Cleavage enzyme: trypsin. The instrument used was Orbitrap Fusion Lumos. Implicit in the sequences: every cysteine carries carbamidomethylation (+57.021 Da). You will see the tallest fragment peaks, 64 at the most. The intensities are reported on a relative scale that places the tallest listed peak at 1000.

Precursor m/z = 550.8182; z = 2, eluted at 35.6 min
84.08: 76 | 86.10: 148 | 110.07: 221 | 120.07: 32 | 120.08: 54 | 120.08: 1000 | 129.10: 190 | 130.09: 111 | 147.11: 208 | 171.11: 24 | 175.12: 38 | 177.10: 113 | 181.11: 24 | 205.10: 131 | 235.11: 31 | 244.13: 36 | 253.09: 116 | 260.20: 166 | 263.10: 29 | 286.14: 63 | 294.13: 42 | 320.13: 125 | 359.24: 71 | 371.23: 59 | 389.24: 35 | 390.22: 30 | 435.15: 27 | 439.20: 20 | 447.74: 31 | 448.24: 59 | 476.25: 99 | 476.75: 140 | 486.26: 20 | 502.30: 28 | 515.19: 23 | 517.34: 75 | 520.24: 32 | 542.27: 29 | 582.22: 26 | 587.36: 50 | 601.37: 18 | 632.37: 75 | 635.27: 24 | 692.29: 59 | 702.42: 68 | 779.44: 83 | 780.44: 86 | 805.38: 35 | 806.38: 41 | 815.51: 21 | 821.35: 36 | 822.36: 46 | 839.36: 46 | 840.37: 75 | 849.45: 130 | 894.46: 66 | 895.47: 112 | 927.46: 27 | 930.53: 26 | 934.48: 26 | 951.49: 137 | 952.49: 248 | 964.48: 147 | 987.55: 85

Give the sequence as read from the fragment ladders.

A precursor at m/z 550.8182 with charge 2+ means a neutral mass of 1099.622 Da.

y-ion series, C-terminus onward, starting at 19.018 (water plus a proton):
y1 147.11: +128.09 = K
y? 502.30: +355.19 = an unread stretch
y? 601.37: +99.07 = V
y? 702.42: +101.05 = T
y? 815.51: +113.09 = L/I
y? 930.53: +115.02 = D
y? 987.55: +57.02 = G
What is left from the last y ion to MH+: 113.08 = L/I

b series read N-terminus first; origin at a proton (1.007):
b2 171.11: +170.10 = tentatively A + V, or G + L/I, order unknown
b3 286.14: +115.03 = D

Putting the steps together: LGDLTV<gap 355.19>K. This is not a full sequence. Read L as L or I.

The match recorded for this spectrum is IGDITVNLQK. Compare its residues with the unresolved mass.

355.19 = NLQ (calculated 355.186)
Its calculated mass is 1099.624 Da, and the precursor gives 1099.622.

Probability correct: 0.95
Other candidates: IGDITVNQLK, probability 0.05
Peak identities, assuming the first: 84.08 imm. K-NH3, 86.10 imm. L/I, 129.10 y1-H2O, 130.09 y1-NH3, 147.11 y1, 171.11 b2, 286.14 b3, 371.23 y3-NH3, 502.30 y4, 601.37 y5, 702.42 y6, 815.51 y7, 930.53 y8, 987.55 y9
Probable co-eluting peptide: HDFDIDALR (2+), giving 175.12 y1, 253.09 b2, 359.24 y3, 515.19 b4, 587.36 y5, 849.45 y7, 964.48 y8